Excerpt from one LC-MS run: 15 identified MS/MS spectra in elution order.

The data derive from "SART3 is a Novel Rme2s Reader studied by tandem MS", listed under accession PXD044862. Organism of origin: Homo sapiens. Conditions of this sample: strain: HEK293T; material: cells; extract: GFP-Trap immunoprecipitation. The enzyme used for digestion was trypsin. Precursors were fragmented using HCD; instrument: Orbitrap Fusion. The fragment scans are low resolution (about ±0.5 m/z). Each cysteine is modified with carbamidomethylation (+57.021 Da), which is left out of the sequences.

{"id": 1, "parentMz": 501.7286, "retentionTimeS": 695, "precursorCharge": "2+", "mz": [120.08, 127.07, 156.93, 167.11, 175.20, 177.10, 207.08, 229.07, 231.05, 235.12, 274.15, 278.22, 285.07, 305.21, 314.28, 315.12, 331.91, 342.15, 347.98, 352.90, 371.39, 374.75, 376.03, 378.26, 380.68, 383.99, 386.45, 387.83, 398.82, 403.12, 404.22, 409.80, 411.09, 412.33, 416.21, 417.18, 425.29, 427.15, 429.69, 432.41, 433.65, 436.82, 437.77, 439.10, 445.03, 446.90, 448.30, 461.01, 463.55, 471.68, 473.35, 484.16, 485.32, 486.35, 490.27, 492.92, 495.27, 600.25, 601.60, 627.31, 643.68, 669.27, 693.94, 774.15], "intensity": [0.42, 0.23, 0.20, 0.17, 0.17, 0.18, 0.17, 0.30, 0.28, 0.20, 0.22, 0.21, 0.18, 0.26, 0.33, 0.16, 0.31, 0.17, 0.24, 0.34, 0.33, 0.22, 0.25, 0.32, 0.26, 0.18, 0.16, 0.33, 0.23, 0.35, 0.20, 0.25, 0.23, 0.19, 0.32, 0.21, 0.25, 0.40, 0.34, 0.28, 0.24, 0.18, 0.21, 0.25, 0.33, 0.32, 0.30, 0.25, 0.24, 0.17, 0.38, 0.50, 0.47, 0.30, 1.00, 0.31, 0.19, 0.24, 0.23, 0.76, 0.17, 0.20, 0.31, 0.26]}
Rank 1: GGGGFHSGGNR
Conf.: 99%
Competing matches: none found
Bonds covered: 8 of 10
Stretches of unproven order: G8-N10
Assigned peaks: Imm-F (120.08), y1+ (175.20), b4+ (229.07), y6++ (314.28), b5+ (376.03), y7++ (387.83), y4+ (403.12), y8++ (416.21), y9++ (445.03), y10++ (473.35), y5+ (490.27), prec-H2O++ (492.92), b6-H2O+ (495.27), b7+ (600.25), y6+ (627.31)

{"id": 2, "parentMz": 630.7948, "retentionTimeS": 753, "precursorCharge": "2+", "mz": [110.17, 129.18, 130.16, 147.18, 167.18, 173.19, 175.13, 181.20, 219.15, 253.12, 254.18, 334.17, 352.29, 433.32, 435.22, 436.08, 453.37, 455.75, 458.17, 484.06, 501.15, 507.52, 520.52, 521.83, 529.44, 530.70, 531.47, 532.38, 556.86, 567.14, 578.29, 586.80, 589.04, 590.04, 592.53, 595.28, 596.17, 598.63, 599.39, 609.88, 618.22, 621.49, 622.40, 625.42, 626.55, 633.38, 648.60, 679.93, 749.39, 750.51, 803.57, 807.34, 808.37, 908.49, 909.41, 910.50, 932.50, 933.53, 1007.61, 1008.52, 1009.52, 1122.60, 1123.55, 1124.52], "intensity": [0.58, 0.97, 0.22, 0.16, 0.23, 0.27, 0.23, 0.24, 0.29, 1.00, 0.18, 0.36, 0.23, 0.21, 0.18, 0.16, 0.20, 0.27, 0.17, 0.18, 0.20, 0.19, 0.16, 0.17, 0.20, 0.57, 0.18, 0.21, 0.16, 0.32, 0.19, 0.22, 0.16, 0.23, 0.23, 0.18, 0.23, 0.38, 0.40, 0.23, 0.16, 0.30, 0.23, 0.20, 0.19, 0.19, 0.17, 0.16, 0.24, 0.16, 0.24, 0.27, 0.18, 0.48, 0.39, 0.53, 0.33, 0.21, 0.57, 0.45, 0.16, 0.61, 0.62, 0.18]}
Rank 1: HDLMMKGEGSR
Conf.: 90%
Competing matches: none found
Bonds covered: 4 of 10
Stretches of unproven order: L3-M5, K6-S10
Assigned peaks: y1+ (175.13), b2+ (253.12), y6+ (633.38), y9+ (1008.52), y9+ isotope (1009.52), y10+ (1123.55), y10+ isotope (1124.52)

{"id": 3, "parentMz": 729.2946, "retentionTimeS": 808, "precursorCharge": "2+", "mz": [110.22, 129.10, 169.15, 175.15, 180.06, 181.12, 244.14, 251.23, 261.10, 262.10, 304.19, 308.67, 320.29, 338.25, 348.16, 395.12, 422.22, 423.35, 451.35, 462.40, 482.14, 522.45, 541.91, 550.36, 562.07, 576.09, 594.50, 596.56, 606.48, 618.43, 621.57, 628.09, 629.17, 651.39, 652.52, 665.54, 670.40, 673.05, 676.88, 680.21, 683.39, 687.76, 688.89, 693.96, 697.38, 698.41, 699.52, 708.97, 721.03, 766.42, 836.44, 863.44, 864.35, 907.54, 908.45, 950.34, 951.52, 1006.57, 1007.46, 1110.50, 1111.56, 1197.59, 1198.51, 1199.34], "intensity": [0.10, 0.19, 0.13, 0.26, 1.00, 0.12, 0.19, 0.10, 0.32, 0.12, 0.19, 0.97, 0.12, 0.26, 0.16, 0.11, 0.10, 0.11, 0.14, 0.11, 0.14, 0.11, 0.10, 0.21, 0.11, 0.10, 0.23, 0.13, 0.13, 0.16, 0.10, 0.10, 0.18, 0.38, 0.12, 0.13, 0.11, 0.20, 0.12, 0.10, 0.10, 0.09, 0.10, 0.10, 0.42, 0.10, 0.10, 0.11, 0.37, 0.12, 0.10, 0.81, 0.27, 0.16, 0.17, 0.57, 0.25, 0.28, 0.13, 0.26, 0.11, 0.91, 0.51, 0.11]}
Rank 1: IM[Oxidation]SCSPDTQCSR
Conf.: 99%
Competing matches: none found
Bonds covered: 10 of 11
Stretches of unproven order: C10-S11
Assigned peaks: y1+ (175.15), y2-H2O+ or b2-NH3+ (244.14), b2+ (261.10), a3+ (320.29), b3+ (348.16), y3+ (422.22), y4+ (550.36), y5+ (651.39), y5+ isotope (652.52), y11++ (673.05), y6+ (766.42), y7+ (863.44), y7+ isotope (864.35), b8+ (908.45), y8+ (950.34), y8+ isotope (951.52), y9+ (1110.50), y9+ isotope (1111.56), y10+ (1197.59), y10+ isotope (1198.51)

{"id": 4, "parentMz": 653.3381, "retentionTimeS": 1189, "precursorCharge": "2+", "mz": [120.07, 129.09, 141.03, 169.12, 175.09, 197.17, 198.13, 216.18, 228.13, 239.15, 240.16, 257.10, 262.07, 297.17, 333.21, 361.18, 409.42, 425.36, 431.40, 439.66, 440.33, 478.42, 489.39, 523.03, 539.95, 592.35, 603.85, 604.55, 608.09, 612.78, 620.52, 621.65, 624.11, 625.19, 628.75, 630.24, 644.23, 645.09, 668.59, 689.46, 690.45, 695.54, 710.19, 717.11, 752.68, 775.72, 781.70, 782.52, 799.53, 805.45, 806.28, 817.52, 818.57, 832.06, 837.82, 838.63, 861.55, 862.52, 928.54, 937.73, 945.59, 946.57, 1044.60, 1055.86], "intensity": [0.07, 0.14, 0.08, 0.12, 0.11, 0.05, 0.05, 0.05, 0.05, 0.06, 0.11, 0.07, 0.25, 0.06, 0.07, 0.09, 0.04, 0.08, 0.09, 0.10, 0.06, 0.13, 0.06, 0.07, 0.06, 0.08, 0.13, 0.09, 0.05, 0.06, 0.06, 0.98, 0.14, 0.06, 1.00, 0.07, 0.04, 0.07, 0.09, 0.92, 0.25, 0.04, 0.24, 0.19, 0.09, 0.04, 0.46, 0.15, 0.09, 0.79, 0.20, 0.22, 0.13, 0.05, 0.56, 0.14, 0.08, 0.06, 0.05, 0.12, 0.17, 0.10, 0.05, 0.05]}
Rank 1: GGM[Oxidation]VQKPGFGVGR
Conf.: 98%
Competing matches: none found
Bonds covered: 6 of 12
Stretches of unproven order: G1-M3, G8-G12
Assigned peaks: Imm-F (120.07), y1+ (175.09), b3+ (262.07), a4+ (333.21), b4+ (361.18), y8++ (409.42), b5+ (489.39), y10++ (523.03), y6+ (592.35), y7+ (689.46), y7+ isotope (690.45), y8-H2O+ (799.53), y8+ (817.52), y8+ isotope (818.57), y9-NH3+ (928.54), y9+ (945.59), y9+ isotope (946.57), y10+ (1044.60)

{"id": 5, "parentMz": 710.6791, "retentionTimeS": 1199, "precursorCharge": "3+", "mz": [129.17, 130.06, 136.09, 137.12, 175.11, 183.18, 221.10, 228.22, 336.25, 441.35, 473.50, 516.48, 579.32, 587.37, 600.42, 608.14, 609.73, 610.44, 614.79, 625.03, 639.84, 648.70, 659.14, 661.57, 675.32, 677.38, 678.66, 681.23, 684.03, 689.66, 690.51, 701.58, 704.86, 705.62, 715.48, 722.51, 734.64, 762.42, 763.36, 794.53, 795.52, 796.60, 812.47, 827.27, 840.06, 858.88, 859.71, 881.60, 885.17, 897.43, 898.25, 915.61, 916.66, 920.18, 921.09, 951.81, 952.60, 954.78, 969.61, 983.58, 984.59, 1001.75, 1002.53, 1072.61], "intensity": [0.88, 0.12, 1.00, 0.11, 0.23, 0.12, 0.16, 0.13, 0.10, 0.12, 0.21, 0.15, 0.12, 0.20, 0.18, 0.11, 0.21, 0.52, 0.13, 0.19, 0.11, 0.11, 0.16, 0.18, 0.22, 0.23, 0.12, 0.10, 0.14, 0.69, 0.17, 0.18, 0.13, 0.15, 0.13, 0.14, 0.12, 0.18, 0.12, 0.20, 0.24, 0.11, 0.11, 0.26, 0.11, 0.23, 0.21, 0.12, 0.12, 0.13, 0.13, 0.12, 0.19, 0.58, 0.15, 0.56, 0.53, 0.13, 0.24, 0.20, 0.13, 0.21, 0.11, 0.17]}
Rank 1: KVADEGSGPTAGDM[Oxidation]AGLERPR
Conf.: 90%
Competing matches: none found
Bonds covered: 8 of 20
Stretches of unproven order: S7-D13, M14-P20
Assigned peaks: y1+ (175.11), b2+ (228.22), y8++ (473.50), b6+ (600.42), prec-H2O+++ (704.86), y16++ (794.53), y17++ (858.88), y18++ (916.66), y19++ (951.81), b20-H2O++ (969.61), y20++ (1001.75)

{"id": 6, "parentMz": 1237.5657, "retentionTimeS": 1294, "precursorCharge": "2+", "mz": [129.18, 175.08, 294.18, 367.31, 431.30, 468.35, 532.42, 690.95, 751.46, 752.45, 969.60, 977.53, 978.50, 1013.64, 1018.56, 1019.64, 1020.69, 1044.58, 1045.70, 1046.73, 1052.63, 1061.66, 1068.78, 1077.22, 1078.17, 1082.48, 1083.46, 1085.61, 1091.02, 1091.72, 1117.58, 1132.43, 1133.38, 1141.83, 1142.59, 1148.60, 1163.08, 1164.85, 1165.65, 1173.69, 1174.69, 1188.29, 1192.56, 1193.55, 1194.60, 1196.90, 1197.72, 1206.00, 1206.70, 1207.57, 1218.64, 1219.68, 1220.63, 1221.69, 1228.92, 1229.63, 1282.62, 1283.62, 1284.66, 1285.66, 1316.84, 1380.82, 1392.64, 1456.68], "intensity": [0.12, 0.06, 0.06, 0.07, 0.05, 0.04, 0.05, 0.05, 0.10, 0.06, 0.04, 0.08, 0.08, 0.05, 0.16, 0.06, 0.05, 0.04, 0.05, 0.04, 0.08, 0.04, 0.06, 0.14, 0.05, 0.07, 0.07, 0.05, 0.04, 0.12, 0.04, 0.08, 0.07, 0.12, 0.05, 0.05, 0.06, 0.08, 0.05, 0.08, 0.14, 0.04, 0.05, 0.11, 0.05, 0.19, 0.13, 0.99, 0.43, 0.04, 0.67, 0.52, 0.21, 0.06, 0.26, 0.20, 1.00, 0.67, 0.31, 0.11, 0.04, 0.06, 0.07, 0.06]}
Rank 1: LKEQSIFGDHRDEEEETHM[Oxidation]K
Conf.: 90%
Competing matches: none found
Bonds covered: 6 of 19
Stretches of unproven order: L1-E3, Q4-D9, H10-E16
Assigned peaks: y1-H2O+ (129.18), y2+ (294.18), y3+ (431.30), y4+ (532.42), b9+ (1018.56), b9+ isotope (1019.64), y17++ (1052.63), b19++ (1164.85), y11+ (1456.68)

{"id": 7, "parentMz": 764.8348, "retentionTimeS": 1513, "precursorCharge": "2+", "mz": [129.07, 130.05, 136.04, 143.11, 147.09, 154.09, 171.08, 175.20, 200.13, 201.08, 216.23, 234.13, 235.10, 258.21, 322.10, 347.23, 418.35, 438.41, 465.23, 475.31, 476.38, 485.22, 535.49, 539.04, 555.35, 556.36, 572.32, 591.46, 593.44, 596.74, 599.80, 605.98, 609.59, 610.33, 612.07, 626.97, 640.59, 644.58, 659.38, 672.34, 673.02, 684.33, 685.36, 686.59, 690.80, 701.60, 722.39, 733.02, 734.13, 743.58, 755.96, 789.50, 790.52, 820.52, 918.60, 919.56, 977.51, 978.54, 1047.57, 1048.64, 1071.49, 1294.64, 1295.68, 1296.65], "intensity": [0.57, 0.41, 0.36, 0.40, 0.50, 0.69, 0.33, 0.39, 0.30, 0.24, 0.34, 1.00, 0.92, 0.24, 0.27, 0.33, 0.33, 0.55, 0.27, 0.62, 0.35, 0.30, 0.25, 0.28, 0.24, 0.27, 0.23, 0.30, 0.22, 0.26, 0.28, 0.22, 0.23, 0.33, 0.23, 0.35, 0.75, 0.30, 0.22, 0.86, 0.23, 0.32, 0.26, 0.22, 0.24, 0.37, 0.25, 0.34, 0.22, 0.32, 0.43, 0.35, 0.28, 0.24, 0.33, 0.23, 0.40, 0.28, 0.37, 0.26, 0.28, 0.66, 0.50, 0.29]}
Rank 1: SM[Oxidation]SCEESNIGAISK
Conf.: 99%
Competing matches: none found
Bonds covered: 10 of 13
Stretches of unproven order: S1-M2, S7-I9
Assigned peaks: y1-H2O+ (129.07), y1+ (147.09), y2+ (234.13), b3+ (322.10), y3+ (347.23), y4+ (418.35), y5+ (475.31), b6-H2O+ (722.39), prec-H2O++ (755.96), y8+ (789.50), y9+ (918.60), y9+ isotope (919.56), y10+ (1047.57), y10+ isotope (1048.64), y12+ (1294.64), y12+ isotope (1295.68)

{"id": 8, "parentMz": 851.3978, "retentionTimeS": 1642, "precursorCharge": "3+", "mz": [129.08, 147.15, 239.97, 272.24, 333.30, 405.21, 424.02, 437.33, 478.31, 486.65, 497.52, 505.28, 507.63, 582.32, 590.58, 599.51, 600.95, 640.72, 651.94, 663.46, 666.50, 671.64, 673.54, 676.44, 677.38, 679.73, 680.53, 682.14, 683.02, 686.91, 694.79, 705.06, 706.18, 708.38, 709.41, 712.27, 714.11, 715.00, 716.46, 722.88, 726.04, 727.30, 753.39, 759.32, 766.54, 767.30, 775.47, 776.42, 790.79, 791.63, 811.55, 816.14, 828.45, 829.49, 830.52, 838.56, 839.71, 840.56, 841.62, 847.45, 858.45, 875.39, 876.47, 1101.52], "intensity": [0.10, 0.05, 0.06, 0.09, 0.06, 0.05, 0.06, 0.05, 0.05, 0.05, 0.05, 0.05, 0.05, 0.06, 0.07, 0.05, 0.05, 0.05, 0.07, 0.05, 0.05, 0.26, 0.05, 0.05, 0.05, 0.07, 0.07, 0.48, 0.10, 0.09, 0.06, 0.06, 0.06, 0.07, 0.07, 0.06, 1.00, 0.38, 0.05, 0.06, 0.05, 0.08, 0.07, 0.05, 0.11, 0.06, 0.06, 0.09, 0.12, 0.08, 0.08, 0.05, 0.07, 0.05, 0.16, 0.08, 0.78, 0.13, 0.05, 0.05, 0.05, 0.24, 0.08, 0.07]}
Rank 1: M[Oxidation]EQKENVPPGPEVCITHQEGEK
Conf.: 99%
Competing matches: none found
Bonds covered: 10 of 21
Stretches of unproven order: M1-Q3, K4-N6, P9-G10, P11-V13, C14-I15, H17-E19, G20-E21
Assigned peaks: y1-H2O+ (129.08), y1+ (147.15), y3+ (333.30), b3+ (405.21), y12++ (714.11), y6+ (727.30), b6+ (776.42), y14++ (790.79), y7+ (828.45), y15-H2O++ (830.52), y15++ (839.71), b7-NH3+ (858.45), b7+ (875.39), b7+ isotope (876.47), y9+ (1101.52)

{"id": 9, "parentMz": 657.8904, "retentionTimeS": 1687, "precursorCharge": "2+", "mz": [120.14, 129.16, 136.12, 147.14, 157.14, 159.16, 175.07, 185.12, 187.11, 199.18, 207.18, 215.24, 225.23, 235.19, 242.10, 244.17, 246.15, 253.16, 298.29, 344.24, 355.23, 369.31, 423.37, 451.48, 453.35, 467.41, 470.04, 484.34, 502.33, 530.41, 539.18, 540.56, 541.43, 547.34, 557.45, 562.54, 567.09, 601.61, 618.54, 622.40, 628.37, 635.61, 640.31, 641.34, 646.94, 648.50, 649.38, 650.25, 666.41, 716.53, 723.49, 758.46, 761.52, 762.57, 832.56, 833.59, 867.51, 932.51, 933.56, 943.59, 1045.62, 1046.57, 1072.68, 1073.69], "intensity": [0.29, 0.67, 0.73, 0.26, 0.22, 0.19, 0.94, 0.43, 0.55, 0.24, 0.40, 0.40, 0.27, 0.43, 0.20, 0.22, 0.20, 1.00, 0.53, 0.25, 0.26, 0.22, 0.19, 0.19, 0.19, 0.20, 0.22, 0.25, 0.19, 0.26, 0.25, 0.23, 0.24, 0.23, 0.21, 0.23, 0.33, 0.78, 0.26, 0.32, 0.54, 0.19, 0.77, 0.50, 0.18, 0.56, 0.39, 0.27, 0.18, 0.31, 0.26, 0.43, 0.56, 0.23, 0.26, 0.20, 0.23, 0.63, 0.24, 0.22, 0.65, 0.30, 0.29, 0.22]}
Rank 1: KLDIKVETVNR
Conf.: 90%
Competing matches: none found
Bonds covered: 4 of 10
Stretches of unproven order: K1-L2, D3-I4, K5-V6, E7-N10
Assigned peaks: y1-H2O+ (157.14), y1+ (175.07), b2-NH3+ (225.23), b2+ (242.10), y7++ (423.37), b4-NH3+ (453.35), y5+ (618.54), prec-H2O++ (648.50)

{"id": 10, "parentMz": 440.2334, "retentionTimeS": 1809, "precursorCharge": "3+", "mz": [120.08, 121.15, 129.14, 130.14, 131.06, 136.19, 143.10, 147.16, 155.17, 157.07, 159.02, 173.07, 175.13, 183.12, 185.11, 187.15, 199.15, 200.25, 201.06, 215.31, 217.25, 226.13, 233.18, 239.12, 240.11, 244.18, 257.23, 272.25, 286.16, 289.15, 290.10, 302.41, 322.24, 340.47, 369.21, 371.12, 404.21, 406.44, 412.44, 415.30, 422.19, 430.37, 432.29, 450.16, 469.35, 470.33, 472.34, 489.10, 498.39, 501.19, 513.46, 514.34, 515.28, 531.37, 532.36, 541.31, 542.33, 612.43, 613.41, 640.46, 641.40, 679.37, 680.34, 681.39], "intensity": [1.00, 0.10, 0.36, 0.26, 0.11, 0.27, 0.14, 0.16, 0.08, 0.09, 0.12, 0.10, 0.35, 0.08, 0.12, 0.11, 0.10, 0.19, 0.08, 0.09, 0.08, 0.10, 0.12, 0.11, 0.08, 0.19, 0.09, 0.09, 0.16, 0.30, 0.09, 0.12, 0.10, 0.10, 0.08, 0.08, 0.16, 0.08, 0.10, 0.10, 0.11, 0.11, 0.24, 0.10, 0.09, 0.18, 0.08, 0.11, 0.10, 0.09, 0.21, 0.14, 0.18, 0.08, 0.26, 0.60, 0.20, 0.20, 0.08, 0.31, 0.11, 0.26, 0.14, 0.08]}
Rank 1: REIAAVFQDNR
Conf.: 99%
Competing matches: none found
Bonds covered: 9 of 10
Stretches of unproven order: R1-E2
Assigned peaks: Imm-F (120.08), a1+ (129.14), y1+ (175.13), b3++ (200.25), b2+ (286.16), y2+ (289.15), y5++ (340.47), y3+ (404.21), b4+ (470.33), y4-NH3+ (515.28), y4+ (532.36), b5+ (541.31), b5+ isotope (542.33), b6+ (640.46), b6+ isotope (641.40), y5+ (679.37), y5+ isotope (680.34)

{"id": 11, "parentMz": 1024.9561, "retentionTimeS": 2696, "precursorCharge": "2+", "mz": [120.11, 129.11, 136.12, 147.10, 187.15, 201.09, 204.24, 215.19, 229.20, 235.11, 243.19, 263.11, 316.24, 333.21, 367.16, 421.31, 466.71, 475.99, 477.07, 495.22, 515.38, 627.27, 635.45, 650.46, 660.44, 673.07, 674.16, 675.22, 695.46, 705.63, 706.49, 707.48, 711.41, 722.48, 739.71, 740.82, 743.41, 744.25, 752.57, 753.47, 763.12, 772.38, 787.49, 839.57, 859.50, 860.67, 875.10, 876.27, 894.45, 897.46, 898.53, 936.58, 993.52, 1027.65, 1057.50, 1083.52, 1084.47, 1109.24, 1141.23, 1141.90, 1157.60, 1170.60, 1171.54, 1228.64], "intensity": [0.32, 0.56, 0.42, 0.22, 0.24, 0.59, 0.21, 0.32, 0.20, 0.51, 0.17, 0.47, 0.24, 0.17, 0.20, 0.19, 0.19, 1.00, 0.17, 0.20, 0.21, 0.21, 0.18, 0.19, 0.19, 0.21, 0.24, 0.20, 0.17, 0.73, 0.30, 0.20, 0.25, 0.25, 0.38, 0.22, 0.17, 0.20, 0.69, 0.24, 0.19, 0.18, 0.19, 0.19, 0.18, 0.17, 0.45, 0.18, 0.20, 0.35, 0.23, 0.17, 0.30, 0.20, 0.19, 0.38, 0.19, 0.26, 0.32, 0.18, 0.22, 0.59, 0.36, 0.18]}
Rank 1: VYVADNCGLYAQAEM[Oxidation]SNK
Conf.: 90%
Competing matches: none found
Bonds covered: 7 of 17
Stretches of unproven order: V1-Y2, V3-G8, A11-Q12, A13-E14, M15-N17
Assigned peaks: y1-H2O+ (129.11), Imm-Y (136.12), y1+ (147.10), a2+ (235.11), y2-H2O+ (243.19), b2+ (263.11), y4+ (495.22), y6+ (695.46), y8+ (894.45), y9+ (1057.50), y10+ (1170.60), y10+ isotope (1171.54)

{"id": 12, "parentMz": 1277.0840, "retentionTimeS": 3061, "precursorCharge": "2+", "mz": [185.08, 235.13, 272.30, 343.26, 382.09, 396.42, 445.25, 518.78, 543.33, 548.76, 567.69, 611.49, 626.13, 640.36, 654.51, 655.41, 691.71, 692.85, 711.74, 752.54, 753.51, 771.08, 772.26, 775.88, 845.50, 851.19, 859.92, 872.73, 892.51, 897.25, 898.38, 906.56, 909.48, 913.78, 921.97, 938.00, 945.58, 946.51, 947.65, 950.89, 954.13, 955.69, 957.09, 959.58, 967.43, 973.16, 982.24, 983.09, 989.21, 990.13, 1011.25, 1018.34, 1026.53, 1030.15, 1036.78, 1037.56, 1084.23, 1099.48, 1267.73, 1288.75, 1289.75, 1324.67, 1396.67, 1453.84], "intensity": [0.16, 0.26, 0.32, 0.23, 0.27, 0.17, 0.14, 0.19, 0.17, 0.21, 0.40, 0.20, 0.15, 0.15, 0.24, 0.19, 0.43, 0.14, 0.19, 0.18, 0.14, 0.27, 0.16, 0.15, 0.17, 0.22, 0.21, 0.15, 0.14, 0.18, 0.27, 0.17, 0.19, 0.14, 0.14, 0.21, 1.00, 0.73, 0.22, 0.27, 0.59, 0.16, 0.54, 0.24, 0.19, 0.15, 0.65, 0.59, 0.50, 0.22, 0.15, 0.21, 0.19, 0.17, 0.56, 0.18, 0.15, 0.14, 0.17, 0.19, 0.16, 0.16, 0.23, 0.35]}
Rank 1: SM[Oxidation]FLQM[Oxidation]GTTAGPSGEAGGGAGLAEAPR
Conf.: 90%
Competing matches: none found
Bonds covered: 12 of 26
Stretches of unproven order: S1-M2, Q5-M6, G7-A10, P12-E15, G18-L22, A23-E24, P26-R27
Assigned peaks: b2+ (235.13), y2+ (272.30), y3+ (343.26), b3+ (382.09), y5+ (543.33), b6-H2O+ (752.54), y21++ (892.51), y10+ (898.38), y11+ (955.69), y22-H2O++ (957.09), y12+ (1026.53), y23++ (1030.15), b13-NH3+ (1324.67), y16+ (1396.67), y17+ (1453.84)

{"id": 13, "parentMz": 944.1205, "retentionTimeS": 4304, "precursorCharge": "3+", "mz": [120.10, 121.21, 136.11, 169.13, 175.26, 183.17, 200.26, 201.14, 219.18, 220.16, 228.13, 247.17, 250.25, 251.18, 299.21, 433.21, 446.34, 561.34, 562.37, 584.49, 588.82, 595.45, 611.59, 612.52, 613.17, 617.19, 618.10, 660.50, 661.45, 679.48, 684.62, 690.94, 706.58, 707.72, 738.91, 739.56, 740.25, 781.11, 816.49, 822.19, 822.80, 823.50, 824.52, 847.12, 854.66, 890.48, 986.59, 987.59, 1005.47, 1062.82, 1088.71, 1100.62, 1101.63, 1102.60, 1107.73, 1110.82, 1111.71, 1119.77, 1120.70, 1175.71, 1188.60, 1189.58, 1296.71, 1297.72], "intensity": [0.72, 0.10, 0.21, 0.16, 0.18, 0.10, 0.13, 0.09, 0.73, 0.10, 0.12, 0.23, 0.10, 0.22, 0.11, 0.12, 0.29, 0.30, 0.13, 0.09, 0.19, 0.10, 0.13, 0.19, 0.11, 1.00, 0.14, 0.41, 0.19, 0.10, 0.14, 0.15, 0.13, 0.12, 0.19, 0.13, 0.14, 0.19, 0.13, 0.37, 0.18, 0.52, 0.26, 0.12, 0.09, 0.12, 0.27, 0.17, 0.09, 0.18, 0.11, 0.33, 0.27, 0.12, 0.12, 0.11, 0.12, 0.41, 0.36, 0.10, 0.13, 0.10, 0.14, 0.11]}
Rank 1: SMKFVDGLM[Oxidation]IHSGDPVNYYVDTAVR
Conf.: 95%
Competing matches: none found
Bonds covered: 13 of 24
Stretches of unproven order: S1-M2, K3-V5, D6-I10, H11-G13, T22-V24
Assigned peaks: Imm-F (120.10), Imm-Y (136.11), y1+ (175.26), b2+ (219.18), y4+ (446.34), y5+ (561.34), y5+ isotope (562.37), y6+ (660.50), y6+ isotope (661.45), y12++ (706.58), b15++ (816.49), y7+ (823.50), y7+ isotope (824.52), y15++ (847.12), y8+ (986.59), y8+ isotope (987.59), y9+ (1100.62), y9+ isotope (1101.63), y20++ (1119.77), y11+ (1296.71), y11+ isotope (1297.72)

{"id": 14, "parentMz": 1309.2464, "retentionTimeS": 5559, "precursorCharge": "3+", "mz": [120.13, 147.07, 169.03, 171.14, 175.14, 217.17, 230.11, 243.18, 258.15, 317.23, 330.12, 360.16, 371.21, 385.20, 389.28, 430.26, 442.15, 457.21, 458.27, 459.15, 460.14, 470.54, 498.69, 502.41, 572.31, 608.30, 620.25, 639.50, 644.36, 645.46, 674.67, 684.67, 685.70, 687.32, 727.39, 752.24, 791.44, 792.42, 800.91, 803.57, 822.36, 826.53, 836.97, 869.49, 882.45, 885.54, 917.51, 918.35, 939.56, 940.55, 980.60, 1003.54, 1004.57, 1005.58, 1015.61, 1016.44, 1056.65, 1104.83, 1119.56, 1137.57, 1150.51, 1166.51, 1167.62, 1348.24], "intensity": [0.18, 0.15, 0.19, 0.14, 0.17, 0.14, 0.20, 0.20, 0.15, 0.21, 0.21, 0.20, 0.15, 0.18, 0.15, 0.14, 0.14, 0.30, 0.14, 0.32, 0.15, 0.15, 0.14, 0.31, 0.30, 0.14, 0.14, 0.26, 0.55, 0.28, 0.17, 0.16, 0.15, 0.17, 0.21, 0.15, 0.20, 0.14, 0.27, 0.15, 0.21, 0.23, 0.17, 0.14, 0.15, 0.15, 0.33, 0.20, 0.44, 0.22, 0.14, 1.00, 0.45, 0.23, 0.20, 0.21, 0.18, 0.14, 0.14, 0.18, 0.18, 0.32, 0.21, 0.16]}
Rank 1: SNQELSEQGTSFSQTCLTQFLEDEYPDM[Oxidation]PTEGIK
Conf.: 90%
Competing matches: none found
Bonds covered: 10 of 33
Stretches of unproven order: S1-Q3, S6-F20, L21-E24, P26-D27, P29-E31, G32-I33
Assigned peaks: Imm-F (120.13), y1+ (147.07), y2-NH3+ (243.18), y3+ (317.23), b3+ (330.12), b4-NH3+ (442.15), b4+ (459.15), y9++ (502.41), b5+ (572.31), y6+ (644.36), y6+ isotope (645.46), y7+ (791.44), y9+ (1003.54), y9+ isotope (1004.57), b20++ (1137.57), y10+ (1166.51), y10+ isotope (1167.62)

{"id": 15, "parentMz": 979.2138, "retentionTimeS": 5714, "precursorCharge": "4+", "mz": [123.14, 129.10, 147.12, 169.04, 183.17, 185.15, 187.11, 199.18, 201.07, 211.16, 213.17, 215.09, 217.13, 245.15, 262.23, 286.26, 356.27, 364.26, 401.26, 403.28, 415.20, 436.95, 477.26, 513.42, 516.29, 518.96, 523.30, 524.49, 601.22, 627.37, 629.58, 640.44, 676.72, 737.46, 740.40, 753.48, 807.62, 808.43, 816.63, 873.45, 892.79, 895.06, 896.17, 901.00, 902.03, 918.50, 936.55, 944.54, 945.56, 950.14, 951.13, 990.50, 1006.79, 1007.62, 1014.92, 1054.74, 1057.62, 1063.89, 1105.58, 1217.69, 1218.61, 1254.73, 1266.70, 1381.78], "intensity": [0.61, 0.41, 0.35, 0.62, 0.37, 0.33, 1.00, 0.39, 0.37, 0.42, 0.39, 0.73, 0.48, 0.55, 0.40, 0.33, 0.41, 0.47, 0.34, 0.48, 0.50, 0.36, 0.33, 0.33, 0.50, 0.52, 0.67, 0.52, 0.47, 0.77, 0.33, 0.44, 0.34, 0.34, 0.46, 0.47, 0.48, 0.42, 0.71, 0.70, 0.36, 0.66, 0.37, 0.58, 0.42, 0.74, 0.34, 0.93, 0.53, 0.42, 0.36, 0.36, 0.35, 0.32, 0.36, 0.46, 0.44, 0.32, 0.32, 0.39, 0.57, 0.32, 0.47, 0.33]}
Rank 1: NM[Oxidation]QEPIALHEM[Oxidation]DTSNGVLLPFYDPDTSIIYLCGK
Conf.: 90%
Competing matches: none found
Bonds covered: 11 of 33
Stretches of unproven order: N1-M2, Q3-G16, V17-L19, P20-Y22, P24-D25, T26-I28, C32-G33
Assigned peaks: y1+ (147.12), b2+ (262.23), y3+ (364.26), y4+ (477.26), y5+ (640.44), y6+ (753.48), b16++ (901.00), y9+ (1054.74), y18++ (1057.62), b19++ (1063.89), y32+++ (1218.61), y11+ (1266.70), y12+ (1381.78)